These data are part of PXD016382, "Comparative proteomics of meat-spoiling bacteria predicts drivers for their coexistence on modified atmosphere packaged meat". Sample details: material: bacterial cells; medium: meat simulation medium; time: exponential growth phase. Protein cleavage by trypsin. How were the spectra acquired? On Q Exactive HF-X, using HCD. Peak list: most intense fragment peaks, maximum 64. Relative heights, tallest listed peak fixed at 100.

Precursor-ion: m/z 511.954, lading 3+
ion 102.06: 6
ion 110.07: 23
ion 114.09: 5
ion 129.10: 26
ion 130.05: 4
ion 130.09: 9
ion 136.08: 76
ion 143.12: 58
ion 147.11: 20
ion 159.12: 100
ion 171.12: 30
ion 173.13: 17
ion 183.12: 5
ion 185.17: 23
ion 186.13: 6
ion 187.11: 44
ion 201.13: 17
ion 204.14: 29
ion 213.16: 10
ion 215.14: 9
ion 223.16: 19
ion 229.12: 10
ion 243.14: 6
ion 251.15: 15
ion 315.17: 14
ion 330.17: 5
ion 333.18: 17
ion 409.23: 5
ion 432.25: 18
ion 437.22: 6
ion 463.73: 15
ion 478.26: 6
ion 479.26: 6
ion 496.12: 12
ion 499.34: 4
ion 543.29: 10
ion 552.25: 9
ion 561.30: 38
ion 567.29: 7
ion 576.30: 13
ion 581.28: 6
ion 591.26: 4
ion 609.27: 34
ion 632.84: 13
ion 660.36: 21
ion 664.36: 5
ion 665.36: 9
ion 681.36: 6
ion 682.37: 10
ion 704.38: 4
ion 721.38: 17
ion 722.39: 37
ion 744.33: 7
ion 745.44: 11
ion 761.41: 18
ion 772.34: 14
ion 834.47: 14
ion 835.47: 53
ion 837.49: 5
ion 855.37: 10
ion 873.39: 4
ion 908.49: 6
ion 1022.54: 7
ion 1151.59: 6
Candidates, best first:
  AVVIENYGGKDQLK, 90%
Modified residues: none
Molecular formula: C68H112N18O22
Bonds covered: 6 of 13
Observed mass: 1532.840 Da
Order not fixed by the main ion series: A1-V2, Y7-L13
Annotated peaks: y1 (147.11), y8 (908.49), y9 (1022.54), y10 (1151.59), y10++ (576.30), y11++ (632.84), y12++ (682.37), b2 (171.12), y1-H2O (129.10), y1-NH3 (130.09), y10-H2O++ (567.29), a2 (143.12), imm(E) (102.06), imm(Y) (136.08)
Another precursor seems to contribute: HIGEDGYTVEVEGK (3+, m/z 511.58): y2 (204.14), b2 (251.15), y3 (333.18), y4 (432.25), b4 (437.22), b5 (552.25), y5 (561.30), b6 (609.27), y6 (660.36), y7 (761.41), b7 (772.34), b8 (873.39)